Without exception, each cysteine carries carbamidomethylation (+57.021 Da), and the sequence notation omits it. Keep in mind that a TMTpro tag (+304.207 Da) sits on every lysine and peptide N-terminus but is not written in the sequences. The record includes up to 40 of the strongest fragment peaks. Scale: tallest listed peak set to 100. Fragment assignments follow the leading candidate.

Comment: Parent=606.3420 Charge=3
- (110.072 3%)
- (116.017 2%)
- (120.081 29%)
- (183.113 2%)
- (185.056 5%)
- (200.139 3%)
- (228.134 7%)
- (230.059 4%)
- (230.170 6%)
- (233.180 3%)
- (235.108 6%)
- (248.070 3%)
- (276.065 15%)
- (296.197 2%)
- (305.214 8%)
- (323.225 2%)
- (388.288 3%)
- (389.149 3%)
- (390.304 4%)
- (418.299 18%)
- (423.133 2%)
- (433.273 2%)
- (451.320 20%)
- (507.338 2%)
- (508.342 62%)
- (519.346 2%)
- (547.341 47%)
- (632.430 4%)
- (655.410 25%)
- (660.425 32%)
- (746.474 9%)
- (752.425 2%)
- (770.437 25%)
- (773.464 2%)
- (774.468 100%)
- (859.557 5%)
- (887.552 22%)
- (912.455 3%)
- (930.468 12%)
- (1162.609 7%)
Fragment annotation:
| m/z | ion |
|---|---|
| 120.081 | Imm-F |
| 200.139 | internal-LN-CO |
| 228.134 | internal-LN |
| 248.070 | internal-CD-CO |
| 276.065 | internal-CD |
| 305.214 | tag ion |
| 389.149 | internal-ICD |
| 390.304 | a1 |
| 418.299 | b1 |
| 423.133 | internal-CDF |
| 451.320 | y1 |
| 508.342 | y2 |
| 519.346 | a2 |
| 547.341 | b2 |
| 632.430 | a3 |
| 655.410 | y3 |
| 660.425 | b3 |
| 746.474 | a4 |
| 752.425 | y4-H2O |
| 770.437 | y4 |
| 774.468 | b4 |
| 859.557 | a5 |
| 887.552 | b5 |
| 912.455 | y5-H2O |
| 930.468 | y5 |
| 1162.609 | b7 |
Putative IDs: {"LELNICDFGK": "confident, 99%"}
Molecular formula: C69[13C]14H135N15[15N]4O23S | Theoretical neutral mass: 1816.0050 Da | Precursor mass error: -0.5 ppm | Share of listed intensity explained: 91% | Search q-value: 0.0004 | From protein: Complex I assembly factor ACAD9, mitochondrial (ACAD9, A0A9F2R193) | Taxon: Python bivittatus | Precursor neutral mass: 1816.004 Da

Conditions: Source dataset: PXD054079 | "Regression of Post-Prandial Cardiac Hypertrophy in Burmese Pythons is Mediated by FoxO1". The sample originates from Python bivittatus. Experimental condition: material: heart ventricle tissue; mixed: pooled feeding timepoints (TMT multiplex). The digest was prepared with trypsin. For these measurements the instrument was Q Exactive HF-X. The software merged each recognised isotope cluster into one peak at charge 1.